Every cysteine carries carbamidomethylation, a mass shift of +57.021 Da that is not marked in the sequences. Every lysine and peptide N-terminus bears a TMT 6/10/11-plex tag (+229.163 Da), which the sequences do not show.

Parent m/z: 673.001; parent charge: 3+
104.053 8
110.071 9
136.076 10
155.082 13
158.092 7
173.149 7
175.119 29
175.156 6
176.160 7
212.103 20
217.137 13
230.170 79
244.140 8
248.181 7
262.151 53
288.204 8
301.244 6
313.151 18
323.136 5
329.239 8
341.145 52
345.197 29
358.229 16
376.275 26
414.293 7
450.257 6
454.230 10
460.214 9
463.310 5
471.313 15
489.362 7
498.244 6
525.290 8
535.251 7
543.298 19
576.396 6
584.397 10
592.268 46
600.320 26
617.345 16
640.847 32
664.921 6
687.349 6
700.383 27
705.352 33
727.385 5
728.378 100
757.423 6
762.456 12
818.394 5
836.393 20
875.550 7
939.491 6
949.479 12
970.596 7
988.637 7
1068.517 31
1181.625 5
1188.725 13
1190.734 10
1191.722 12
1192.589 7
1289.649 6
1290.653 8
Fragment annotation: 104.053: immonium M | 155.082: internal PG | 158.092: y1-NH3 | 175.119: y1 | 212.103: internal PGG | 230.170: intact tag | 244.140: y2-H2O | 262.151: y2 | 341.145: internal PGGE | 345.197: b1 | 454.230: internal PGGEL | 460.214: y4-H2O | 525.290: b3-H2O | 535.251: y5 | 543.298: b3 | 592.268: y6 | 600.320: b4 | 687.349: y7-H2O | 700.383: a5 | 705.352: y7 | 728.378: b5 | 836.393: y8 | 949.479: y9 | 1068.517: b9
Top hit: DPTGQPGGELMLGGTDSR
Reliability: high
Modifications: only the fixed ones
Intensity explained: 64%
Bond coverage: 11 of 17
Organism: Rattus norvegicus
Precursor neutral mass: 2015.981 Da

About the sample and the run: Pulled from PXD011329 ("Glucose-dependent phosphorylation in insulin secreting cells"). The sample was sourced from Rattus norvegicus. Sample details: strain: INS-1E; material: cell lysate; medium: Krebs-Ringer bicarbonate HEPES buffer; multiplexed conditions: high glucose 16.7 mM and low glucose 2.5 mM at 5, 30 and 60 min. Digestion: trypsin. Data acquired on LTQ Orbitrap Elite.